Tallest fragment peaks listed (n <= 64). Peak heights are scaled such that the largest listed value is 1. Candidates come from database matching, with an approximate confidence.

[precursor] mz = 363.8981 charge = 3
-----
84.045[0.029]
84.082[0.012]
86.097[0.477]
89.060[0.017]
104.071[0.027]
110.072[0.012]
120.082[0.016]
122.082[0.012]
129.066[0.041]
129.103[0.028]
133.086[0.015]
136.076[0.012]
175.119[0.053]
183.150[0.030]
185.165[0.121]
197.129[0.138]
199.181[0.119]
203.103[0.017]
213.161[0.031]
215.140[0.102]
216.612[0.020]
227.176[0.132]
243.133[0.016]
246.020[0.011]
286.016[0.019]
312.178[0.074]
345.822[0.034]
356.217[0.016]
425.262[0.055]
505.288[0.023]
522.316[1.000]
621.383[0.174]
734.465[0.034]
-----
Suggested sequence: EIILVPIHR (99%)
PTMs: none
Precursor error: +1.7 ppm
Cleavages seen: 7 of 8
Species: Homo sapiens
Observed mass: 1088.672 Da
Order not fixed by the main ion series: E1-I2
Ions assigned: 84.045 imm E-H2O; 86.097 imm L/I; 110.072 imm H; 175.119 y1; 185.165 internal-LV-CO; 197.129 internal-VP; 199.181 internal-II-CO; 213.161 internal-LV; 215.140 a2; 227.176 internal-II; 243.133 b2; 312.178 y2; 356.217 b3; 425.262 y3; 505.288 y4-NH3; 522.316 y4; 621.383 y5; 734.465 y6

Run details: The sample derives from Homo sapiens. The sample: extract: MHC class I immunoprecipitated peptides. The analysis was done without digesting the sample with a protease. Spectra from orbitrap.